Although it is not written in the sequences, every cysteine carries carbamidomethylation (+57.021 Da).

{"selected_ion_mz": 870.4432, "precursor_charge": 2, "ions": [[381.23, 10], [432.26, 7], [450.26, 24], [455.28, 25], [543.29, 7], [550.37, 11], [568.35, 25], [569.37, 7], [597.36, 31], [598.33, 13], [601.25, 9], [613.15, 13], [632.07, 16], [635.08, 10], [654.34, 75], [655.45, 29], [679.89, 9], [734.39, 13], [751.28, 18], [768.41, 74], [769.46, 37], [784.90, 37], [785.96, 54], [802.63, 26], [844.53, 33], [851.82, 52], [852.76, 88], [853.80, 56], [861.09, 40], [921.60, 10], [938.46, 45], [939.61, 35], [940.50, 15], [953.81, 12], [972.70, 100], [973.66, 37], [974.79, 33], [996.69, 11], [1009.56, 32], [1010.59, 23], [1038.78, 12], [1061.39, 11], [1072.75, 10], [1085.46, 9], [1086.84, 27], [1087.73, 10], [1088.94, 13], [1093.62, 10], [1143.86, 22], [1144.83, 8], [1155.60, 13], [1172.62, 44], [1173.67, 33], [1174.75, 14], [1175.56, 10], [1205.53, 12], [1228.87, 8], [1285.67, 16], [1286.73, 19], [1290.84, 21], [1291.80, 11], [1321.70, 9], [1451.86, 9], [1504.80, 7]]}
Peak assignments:
y3 +CDR 450.26
y4 +F 597.36
y5 +G 654.34
y6 +N 768.41
y8 +AV 938.46
y9 +A 1009.56
y10 +Y 1172.62
y11 +I 1285.67
b4 455.28
b5 +I 568.35
b7 +YA 802.63
b9 +AV 972.70
b10 +N 1086.84
b11 +G 1143.86
b12 +F 1290.84
y3-H2O 432.26
y6-NH3 751.28
y10-NH3 1155.60
b5-H2O 550.37
b5 iso1 569.37
y4 iso1 598.33
y5 iso1 655.45
y6 iso1 769.46
y8 iso1 939.61
b9 iso1 973.66
y9 iso1 1010.59
b10 iso1 1087.73
b11 iso1 1144.83
y10 iso1 1173.67
b12 iso1 1291.80
Sequence: EILVIYAAVNGFCDR, probability 0.99
PTMs: only the fixed ones | Chemical formula: C78H122N20O23S | Share of listed intensity explained: 56% | Backbone bonds with an ion: 8 of 14 | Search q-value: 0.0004 | Stretches of unproven order: E1-V4, A8-V9, C13-R15

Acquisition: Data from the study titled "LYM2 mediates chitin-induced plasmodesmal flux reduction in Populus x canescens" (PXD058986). In terms of species, the sample is from Populus tremula x Populus alba. Leaf extract chitin magnetic-bead pull-down, SDS-PAGE, excised gel region in-gel trypsin digest, C18 stage tip; nanoLC on Acclaim PepMap RSLC, Orbitrap Velos Pro, data-dependent top15 CID in ion trap (MaxQuant peak lists). The sample: strain: INRA 717-1B4; material: leaf; extract: chitin bead affinity pull-down, SDS-PAGE gel slice in-gel tryptic digest. Proteolytic enzyme: trypsin. Measured on LTQ Orbitrap Velos. Expect fragment mass errors of up to 0.5 m/z.